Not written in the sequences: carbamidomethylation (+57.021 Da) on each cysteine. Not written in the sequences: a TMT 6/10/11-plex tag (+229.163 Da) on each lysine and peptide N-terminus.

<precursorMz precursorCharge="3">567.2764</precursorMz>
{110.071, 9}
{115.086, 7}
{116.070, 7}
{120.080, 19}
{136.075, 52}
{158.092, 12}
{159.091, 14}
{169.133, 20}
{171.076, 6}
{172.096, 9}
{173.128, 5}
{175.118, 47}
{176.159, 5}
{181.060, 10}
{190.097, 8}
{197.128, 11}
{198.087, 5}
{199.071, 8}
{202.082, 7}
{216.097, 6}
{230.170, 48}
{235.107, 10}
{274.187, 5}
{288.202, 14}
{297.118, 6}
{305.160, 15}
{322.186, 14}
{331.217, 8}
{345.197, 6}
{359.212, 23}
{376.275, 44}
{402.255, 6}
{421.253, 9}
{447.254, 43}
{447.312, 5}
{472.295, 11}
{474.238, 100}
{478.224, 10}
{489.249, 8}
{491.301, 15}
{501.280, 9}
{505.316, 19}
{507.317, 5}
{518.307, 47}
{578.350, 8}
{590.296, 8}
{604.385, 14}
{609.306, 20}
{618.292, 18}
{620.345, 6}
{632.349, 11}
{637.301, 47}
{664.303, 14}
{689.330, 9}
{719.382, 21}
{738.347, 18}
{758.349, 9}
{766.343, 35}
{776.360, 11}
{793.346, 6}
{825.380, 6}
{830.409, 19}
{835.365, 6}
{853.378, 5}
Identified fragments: 120.080 is immonium F, 136.075 is immonium Y, 158.092 is y1-NH3, 169.133 is int PV-CO, 175.118 is y1, 197.128 is int PV, 198.087 is int SQ-H2O, 202.082 is int SN, 216.097 is int SQ, 230.170 is intact tag, 305.160 is y2-NH3, 322.186 is y2, 331.217 is a1, 359.212 is b1, 421.253 is y3, 474.238 is b2, 501.280 is y4-NH3, 518.307 is y4, 609.306 is a3, 632.349 is y5, 637.301 is b3, 719.382 is y6, 738.347 is a4, 766.343 is b4, 825.380 is a5, 830.409 is y7-NH3, 835.365 is b5-H2O, 853.378 is b5
Call: EDYESQSNPVFR (very strong)
Mods: only the fixed ones; Theoretical neutral mass: 1698.8052 Da; Precursor mass error: +1.3 ppm; Backbone bonds with an ion: 11 of 11; Source protein: Chloride channel CLIC-like protein 1 (CLCC1, Q96S66); Location: 87-98; Protein's organism: Homo sapiens; Observed mass: 1698.807 Da; Order not fixed by the main ion series: none

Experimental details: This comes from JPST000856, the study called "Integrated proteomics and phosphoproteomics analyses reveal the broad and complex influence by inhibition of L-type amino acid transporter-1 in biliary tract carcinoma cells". Species: Homo sapiens. Recorded for this sample: strain: KKU-100; material: biliary tract cancer cells; extract: whole proteome. Enzyme: trypsin. The peptides were measured on Q Exactive.